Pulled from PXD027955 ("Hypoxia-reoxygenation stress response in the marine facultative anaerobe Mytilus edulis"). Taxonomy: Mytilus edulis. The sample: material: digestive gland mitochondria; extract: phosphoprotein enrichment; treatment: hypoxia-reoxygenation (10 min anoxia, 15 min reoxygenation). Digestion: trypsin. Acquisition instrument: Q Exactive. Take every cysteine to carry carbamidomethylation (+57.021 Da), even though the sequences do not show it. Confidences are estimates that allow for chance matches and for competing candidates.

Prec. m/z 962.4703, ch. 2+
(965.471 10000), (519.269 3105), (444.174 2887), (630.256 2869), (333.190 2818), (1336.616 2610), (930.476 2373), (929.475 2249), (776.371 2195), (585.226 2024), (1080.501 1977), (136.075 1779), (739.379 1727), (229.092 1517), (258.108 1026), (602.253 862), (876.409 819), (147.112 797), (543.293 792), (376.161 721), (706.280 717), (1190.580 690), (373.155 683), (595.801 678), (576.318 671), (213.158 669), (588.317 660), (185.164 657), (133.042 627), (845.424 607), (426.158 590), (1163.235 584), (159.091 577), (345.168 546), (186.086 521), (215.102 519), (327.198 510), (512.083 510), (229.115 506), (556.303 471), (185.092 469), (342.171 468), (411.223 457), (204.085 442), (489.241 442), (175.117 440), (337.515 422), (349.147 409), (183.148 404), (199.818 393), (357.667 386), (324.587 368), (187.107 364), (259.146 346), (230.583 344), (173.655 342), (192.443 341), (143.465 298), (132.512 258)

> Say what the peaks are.
147.112: y1
576.318: y5
739.379: y6
965.471: y8
1080.501: y9
1336.616: y12
213.158: b2
327.198: b3
588.317: b5
185.164: a2
349.147: int(YGQ)
376.161: int(NNF)
489.241: int(INNF)
706.280: int(PEYGQM)
136.075: imm(Y)

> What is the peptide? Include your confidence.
{"VINNFGQADPEYGQMIK": "99%"}

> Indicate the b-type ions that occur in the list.
b2, b3 and b5.

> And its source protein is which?
Catalase (MEDL_48539, A0A8S3TQL2), residues 467 to 483.